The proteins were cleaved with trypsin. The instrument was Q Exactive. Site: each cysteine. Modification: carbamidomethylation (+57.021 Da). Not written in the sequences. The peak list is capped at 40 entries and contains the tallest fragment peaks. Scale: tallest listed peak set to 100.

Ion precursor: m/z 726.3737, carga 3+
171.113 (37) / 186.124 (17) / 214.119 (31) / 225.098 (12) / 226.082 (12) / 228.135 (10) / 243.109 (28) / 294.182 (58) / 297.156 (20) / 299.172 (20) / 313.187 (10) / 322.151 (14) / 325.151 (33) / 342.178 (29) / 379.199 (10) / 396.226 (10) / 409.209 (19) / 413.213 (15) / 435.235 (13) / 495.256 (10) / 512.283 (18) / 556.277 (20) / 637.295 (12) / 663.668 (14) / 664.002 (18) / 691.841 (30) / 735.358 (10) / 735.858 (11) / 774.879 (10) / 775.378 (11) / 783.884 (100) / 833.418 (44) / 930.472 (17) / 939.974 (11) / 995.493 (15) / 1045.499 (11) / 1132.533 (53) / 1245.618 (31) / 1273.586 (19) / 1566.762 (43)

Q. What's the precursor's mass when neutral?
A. By the relation M = (m/z − 1.00728) × 3, M is 2176.099 Da.

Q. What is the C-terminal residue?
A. The residue is lysine (K).

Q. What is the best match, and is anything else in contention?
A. AVQNVVPSHLSDFNLFDFK (secure, 99%)

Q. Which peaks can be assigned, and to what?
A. 783.884 y13^2, 294.182 y2, 1132.533 y9, 833.418 y14^2, 1566.762 y13, 171.113 b2, 214.119 int. NV, 1245.618 y10, 691.841 y11^2, 342.178 int. VQN, 243.109 int. QN, 299.172 b3, 556.277 y4, 409.209 y3, 512.283 b5, 186.124 int. NV-28, 930.472 y7, 413.213 b4, 995.493 y17-17^2, 322.151 int. PSH, 435.235 int. PSHL, 637.295 int. PSHLSD, 225.098 int. SH, 1045.499 y8, 775.378 y13-17^2, 939.974 y16^2, 735.858 y12^2 13C, 313.187 int. NVV, 495.256 b5-17, 735.358 y12^2, 774.879 y13-18^2, 228.135 int. VQ

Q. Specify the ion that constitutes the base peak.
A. The signal at m/z 783.884 is annotated y13^2: the last 13 residues (PSHLSDFNLFDFK), charge 2+.

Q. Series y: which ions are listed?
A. y2, y3, y4, y7, y8, y9, y10, y11, y12, y13, y14 and y16.

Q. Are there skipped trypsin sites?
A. None were missed.

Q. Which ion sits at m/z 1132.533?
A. That peak, m/z 1132.533, is y9: the last 9 residues (SDFNLFDFK), charge 1+.